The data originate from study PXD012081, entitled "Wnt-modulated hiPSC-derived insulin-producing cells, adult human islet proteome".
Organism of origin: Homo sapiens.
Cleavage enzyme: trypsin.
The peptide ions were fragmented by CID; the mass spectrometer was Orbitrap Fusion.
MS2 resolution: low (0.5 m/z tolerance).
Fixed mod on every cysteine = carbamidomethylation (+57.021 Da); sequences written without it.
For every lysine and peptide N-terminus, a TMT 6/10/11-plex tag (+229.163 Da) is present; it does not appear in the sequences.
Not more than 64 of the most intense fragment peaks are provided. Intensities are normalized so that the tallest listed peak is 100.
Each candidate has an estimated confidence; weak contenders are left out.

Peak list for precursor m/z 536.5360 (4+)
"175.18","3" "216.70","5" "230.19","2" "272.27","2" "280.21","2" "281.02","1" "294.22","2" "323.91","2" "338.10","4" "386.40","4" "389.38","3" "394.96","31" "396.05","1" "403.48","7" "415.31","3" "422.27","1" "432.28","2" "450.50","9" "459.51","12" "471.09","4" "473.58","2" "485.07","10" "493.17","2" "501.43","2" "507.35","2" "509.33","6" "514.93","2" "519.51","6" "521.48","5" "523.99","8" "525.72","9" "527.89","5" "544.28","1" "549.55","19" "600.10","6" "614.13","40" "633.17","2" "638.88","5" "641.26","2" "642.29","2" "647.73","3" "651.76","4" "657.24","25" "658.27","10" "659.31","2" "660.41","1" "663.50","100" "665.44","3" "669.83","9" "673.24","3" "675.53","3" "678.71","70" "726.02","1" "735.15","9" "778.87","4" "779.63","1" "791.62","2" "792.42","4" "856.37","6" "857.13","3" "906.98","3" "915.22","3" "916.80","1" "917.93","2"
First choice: KSMYEEEINETRR
ID confidence: 99%
PTMs: only the fixed ones; Precursor mass error: +0.2 ppm; Share of listed intensity explained: 45%; Bond coverage: 9 of 12; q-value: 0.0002; Species: Homo sapiens
Identified fragments:
m/z 175.18: y1
m/z 294.22: b1(2+)
m/z 394.96: y6(2+)
m/z 415.31: y3-NH3
m/z 432.28: y3
m/z 450.50: y7-H2O(2+)
m/z 459.51: y7(2+)
m/z 485.07: b4(2+)
m/z 523.99: y8(2+)
m/z 549.55: b5(2+)
m/z 614.13: b6(2+)
m/z 675.53: y5
m/z 678.71: b7(2+)
m/z 735.15: b8(2+) or y11(2+)
m/z 778.87: y12(2+)
m/z 906.98: b11(2+)